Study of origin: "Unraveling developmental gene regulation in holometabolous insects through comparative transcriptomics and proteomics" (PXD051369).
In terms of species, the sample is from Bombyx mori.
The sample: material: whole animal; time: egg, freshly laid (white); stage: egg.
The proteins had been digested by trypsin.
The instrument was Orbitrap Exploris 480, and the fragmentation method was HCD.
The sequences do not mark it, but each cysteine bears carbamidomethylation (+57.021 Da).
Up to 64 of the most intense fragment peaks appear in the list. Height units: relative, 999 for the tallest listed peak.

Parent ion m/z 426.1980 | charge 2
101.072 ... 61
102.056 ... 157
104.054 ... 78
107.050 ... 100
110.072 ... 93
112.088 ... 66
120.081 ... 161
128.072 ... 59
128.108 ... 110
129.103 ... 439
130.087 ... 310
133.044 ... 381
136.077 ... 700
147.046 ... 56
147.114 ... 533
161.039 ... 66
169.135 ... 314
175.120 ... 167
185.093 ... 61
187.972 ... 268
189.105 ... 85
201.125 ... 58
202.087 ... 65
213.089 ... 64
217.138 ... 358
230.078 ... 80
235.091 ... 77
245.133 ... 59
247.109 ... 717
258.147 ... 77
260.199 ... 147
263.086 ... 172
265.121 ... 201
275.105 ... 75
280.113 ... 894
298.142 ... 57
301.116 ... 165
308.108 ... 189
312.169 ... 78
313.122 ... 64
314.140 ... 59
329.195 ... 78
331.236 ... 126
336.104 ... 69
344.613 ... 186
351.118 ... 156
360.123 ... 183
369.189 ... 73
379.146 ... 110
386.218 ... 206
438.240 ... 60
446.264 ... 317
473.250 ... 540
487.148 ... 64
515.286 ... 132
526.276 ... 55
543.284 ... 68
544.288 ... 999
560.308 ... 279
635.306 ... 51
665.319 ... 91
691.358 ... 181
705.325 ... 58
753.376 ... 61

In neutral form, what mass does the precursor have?
Evaluating 2 × (m/z − 1.00728) gives 850.381 Da.

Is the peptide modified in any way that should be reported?
No modifications to list.

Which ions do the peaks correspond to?
y1 +R: 175.120
y3 +PG: 329.195
y4 +G: 386.218
y5 +S: 473.250
y6 +A: 544.288
y7 +F: 691.358
b2 +CF: 308.108
b3 +A: 379.146
y3-NH3: 312.169
y4-NH3: 369.189
y6-H2O: 526.276
a1: 133.044
a2: 280.113
R-NH3 immonium: 112.088
F immonium: 120.081

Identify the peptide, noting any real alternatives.
CFASGPGR - 0.99

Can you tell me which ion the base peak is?
m/z 544.288 = y6; the last 6 residues (ASGPGR), charge 1+.